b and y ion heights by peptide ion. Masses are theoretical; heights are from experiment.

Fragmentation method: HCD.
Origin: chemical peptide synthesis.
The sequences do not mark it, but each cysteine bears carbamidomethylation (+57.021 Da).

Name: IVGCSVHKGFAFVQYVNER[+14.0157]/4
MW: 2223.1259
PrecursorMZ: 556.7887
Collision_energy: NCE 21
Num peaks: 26
189.135 3 y1
213.160 26 b2
266.148 8 y4++
318.177 3 y2
347.680 15 y5++
411.709 14 y6++
432.220 58 y3
435.225 4 b12+++
461.243 4 y7++
468.248 16 b13+++
510.934 50 b14+++
531.289 57 y4
565.289 11 b15+++
578.800 3 b11++
598.312 3 b16+++
652.334 38 b12++
671.332 39 y17+++
672.341 5 y11++
694.352 100 y5
701.869 49 b13++
704.355 9 y18+++
765.898 61 b14++
822.410 29 y6
847.430 30 b15++
896.964 2 b16++
897.968 1 y15++

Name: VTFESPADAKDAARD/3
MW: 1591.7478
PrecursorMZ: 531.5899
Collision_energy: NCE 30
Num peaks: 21
201.123 33 b2
338.175 1 y6++
361.183 2 y3
373.693 10 y7++
431.207 2 y8++
432.220 9 y4
466.725 3 y9++
477.234 1 b4
515.252 63 y10++
547.247 12 y5
558.768 92 y11++
623.289 49 y12++
675.342 5 y6
696.823 100 y13++
746.379 9 y7
747.347 40 y14++
861.406 5 y8
932.443 3 y9
1029.496 11 y10
1116.528 6 y11
1245.571 2 y12

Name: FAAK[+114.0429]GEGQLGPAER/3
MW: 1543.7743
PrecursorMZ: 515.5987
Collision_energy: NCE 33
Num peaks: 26
175.119 10 y1
219.113 22 b2
236.629 18 y4++
265.140 6 y5++
290.150 4 b3
304.162 3 y2
321.682 2 y6++
359.680 1 b6++
375.199 10 y3
388.190 1 b7++
452.220 1 b8++
472.251 48 y4
529.273 100 y5
532.288 4 b4
589.309 2 b5
628.323 6 y11++
642.357 41 y6
663.842 3 y12++
699.360 2 y13++
718.352 5 b6
770.416 4 y7
775.373 3 b7
827.437 9 y8
903.432 12 b8
956.480 3 y9
1013.501 19 y10

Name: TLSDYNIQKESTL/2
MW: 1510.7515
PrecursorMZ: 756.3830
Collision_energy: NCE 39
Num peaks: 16
132.102 15 y1
215.139 100 b2
233.150 30 y2
302.171 14 b3
320.182 2 y3
417.198 13 b4
449.224 2 y4
577.319 40 y5
580.261 3 b5
694.304 5 b6
705.378 9 y6
807.388 3 b7
818.462 5 y7
932.505 2 y8
1192.584 1 b10
1297.627 3 y11

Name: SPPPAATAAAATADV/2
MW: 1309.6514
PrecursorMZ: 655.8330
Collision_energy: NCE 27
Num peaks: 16
118.086 23 y1
185.092 33 b2
233.113 100 y2
282.145 9 b3
304.150 20 y3
405.198 16 y4
450.235 12 b5
476.235 7 y5
521.272 17 b6
693.357 15 b8
764.394 49 b9
835.431 68 b10
906.468 64 b11
1007.516 21 b12
1078.553 11 b13
1193.580 31 b14

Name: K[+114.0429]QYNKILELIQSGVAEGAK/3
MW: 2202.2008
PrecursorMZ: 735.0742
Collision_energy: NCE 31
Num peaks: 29
147.113 14 y1
275.171 20 y3
371.204 18 b2
404.214 16 y4
423.719 8 y9++
445.248 13 b6++
475.251 29 y5
501.790 16 b7++
534.267 11 b3
566.311 60 b8++
574.320 7 y6
622.854 80 b9++
631.341 43 y7
648.310 8 b4
679.396 17 b10++
718.373 99 y8
776.405 13 b5
786.941 6 b12++
846.432 100 y9
889.489 30 b6
917.009 6 y17++
959.516 55 y10
1002.573 19 b7
1072.600 16 y11
1131.616 26 b8
1201.642 15 y12
1244.700 17 b9
1314.726 6 y13
1357.784 8 b10

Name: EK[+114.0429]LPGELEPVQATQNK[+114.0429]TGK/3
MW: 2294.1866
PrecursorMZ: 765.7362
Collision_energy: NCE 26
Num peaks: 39
147.113 2 y1
204.134 6 y2
305.182 7 y3
372.188 15 b2
384.698 2 b6++
441.240 3 b7++
445.738 2 y7++
481.257 5 y8++
485.272 33 b3
505.761 7 b8++
545.286 14 y9++
547.320 4 y4
554.288 5 b9++
582.325 2 b4
594.820 2 y10++
603.822 2 b10++
639.346 6 b5
643.347 78 y11++
661.363 11 y5
667.851 4 b11++
703.370 3 b12++
707.868 5 y12++
753.894 2 b13++
764.410 3 y13++
768.389 13 b6
789.421 13 y6
857.442 5 y15++
881.473 13 b7
890.469 29 y7
905.968 100 y16++
961.506 37 y8
962.510 42 y17++
1010.515 40 b8
1089.565 32 y9
1188.633 12 y10
1206.636 9 b10
1285.686 31 y11
1334.695 2 b11
1414.729 2 y12

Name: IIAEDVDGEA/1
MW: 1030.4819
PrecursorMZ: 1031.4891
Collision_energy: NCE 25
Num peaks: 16
219.098 1 y2
227.175 28 b2
276.119 3 y3
298.213 20 b3
391.146 10 y4
427.255 25 b4
490.214 15 y5
542.282 77 b5
605.241 17 y6
641.350 82 b6
734.284 24 y7
756.377 75 b7
805.321 43 y8
813.399 40 b8
918.405 4 y9
942.441 100 b9

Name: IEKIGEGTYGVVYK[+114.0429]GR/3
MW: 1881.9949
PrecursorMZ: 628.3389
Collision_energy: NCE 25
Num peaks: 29
175.119 2 y1
232.140 16 y2
243.134 11 b2
319.174 15 y4++
368.709 23 y5++
371.229 6 b3
418.243 4 y6++
446.754 6 y7++
474.278 21 y3
484.313 3 b4
524.769 12 b10++
528.285 9 y8++
574.303 13 b11++
623.838 5 b12++
637.342 100 y4
700.352 5 y12++
736.410 79 y5
756.894 10 y13++
820.941 19 y14++
826.438 5 b14++
828.446 11 b8
835.478 16 y6
885.463 17 y15++
892.500 31 y7
991.509 5 b9
1048.531 27 b10
1055.563 4 y8
1147.599 22 b11
1246.668 6 b12

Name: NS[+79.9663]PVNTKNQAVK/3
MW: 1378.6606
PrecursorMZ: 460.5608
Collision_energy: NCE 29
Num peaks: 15
147.113 38 y1
246.181 12 y2
282.049 20 b2
317.218 13 y3
394.735 19 y7++
445.277 9 y4
451.756 60 y8++
501.291 83 y9++
549.817 100 y10++
559.320 50 y5
633.316 6 y11++
687.415 13 y6
788.462 11 y7
902.505 30 y8
1001.574 3 y9

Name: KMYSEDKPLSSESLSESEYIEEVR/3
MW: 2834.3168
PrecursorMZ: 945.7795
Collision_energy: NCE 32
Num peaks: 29
175.119 23 y1
274.187 17 y2
403.230 14 y3
423.206 11 b3
532.273 26 y4
639.281 12 b5
645.357 23 y5
698.327 9 b12++
741.843 23 b13++
754.308 16 b6
798.385 14 b14++
808.420 34 y6
841.901 9 b15++
882.403 25 b7
937.463 49 y7
977.468 13 y17++
1024.495 67 y8
1041.516 14 y18++
1153.537 49 y9
1207.066 16 y21++
1240.569 100 y10
1288.598 16 y22++
1353.653 19 y11
1354.118 14 y23++
1395.646 15 b12
1440.685 25 y12
1656.760 9 y14
1743.792 8 y15
1953.929 9 y17